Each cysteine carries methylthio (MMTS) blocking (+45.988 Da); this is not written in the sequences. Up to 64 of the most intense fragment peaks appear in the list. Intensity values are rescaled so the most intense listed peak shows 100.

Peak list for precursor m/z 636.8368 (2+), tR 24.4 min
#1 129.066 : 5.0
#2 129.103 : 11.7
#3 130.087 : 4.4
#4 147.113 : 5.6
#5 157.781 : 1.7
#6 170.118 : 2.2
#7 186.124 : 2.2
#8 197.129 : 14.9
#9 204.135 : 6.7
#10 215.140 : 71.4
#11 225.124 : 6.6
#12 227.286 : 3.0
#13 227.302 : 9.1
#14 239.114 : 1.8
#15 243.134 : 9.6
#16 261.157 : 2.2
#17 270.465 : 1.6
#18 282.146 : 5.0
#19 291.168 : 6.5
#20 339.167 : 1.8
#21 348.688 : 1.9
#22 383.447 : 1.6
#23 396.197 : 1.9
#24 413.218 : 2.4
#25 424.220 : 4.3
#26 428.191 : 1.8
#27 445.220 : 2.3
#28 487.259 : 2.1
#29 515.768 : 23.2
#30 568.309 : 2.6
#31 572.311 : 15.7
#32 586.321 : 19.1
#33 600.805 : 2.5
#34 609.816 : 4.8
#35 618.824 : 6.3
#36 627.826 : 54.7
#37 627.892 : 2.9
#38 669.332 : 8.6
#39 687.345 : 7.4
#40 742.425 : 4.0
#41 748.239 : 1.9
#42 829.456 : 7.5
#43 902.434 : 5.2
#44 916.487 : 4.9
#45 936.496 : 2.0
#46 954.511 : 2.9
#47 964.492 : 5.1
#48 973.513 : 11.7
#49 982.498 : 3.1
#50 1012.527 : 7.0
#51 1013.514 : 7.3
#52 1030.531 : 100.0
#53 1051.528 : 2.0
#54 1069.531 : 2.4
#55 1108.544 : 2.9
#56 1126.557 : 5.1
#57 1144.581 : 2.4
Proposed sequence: EIGGSSRPPTSGK
Estimated probability: 0.90
Elemental formula: C52H89N17O20; Calculated monoisotopic mass: 1271.6470 Da; Explained intensity: 83%; Bonds covered: 10 of 12; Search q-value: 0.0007; Order taken from the database: P8-T10
Matched peaks:
y1-H2O: 129.103
y1-NH3: 130.087
y1: 147.113
y2-H2O: 186.124
y2: 204.135
a2: 215.140
b2-H2O: 225.124
b2: 243.134
b3-H2O: 282.146
y3: 291.168
b4-H2O: 339.167
y10++: 487.259
y11++: 515.768
y6-H2O: 568.309
y12++: 572.311
y6: 586.321
parent-H2O++: 627.826
b7-H2O: 669.332
b7: 687.345
y7: 742.425
y8: 829.456
y9: 916.487
b10-H2O: 964.492
y10: 973.513
b10: 982.498
y11-H2O: 1012.527
y11-NH3: 1013.514
y11: 1030.531
b11-H2O: 1051.528
b11: 1069.531
b12-H2O: 1108.544
b12: 1126.557

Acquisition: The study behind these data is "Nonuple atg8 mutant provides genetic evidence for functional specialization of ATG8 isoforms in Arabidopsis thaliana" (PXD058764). Sampled organism(s): Arabidopsis thaliana. Recorded for this sample: strain: Col-0; material: seedlings, 7-day-old; extract: streptavidin pull-down of biotinylated proteins, on-bead trypsin digest. Digestion was done with trypsin. The fragmentation method was HCD, and the measurements were made on Orbitrap Exploris 480.